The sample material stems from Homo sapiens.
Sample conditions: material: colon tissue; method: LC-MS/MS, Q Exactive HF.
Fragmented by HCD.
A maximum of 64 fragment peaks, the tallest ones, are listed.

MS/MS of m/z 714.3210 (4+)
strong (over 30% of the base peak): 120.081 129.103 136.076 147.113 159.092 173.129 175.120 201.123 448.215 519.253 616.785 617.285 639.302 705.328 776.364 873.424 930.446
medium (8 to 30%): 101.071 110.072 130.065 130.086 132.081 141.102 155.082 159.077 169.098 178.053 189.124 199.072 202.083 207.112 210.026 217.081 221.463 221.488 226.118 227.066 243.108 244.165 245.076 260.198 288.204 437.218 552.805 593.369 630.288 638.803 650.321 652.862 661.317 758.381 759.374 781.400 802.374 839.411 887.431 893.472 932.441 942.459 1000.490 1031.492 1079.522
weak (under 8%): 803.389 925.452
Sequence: EDEDNKKDDGISFSNQTGPAWAGSER at M+1
Certainty: 0.90
Chemical formula: C118H177N35O48; Monoisotopic mass: 2852.2485 Da; Explained intensity: 57%; Cleavages seen: 9 of 25; Organism: Homo sapiens; Residues the ladder does not order: E1-D2, E3-Q16, G23-E25
Matched peaks: 175.120 (y1), 448.215 (y4), 519.253 (y5), 705.328 (y6), 776.364 (y7), 873.424 (y8), 437.218 (y8++), 930.446 (y9), 1031.492 (y10), 245.076 (b2), 227.066 (b2-H2O), 217.081 (a2), 141.102 (internal PA-CO), 155.082 (internal GP), 159.077 (internal TG), 169.098 (internal PA), 173.129 (internal IS-CO), 201.123 (internal IS), 202.083 (internal SN), 226.118 (internal GPA), 243.108 (internal NQ), 101.071 (immonium Q), 120.081 (immonium F), 159.092 (immonium W)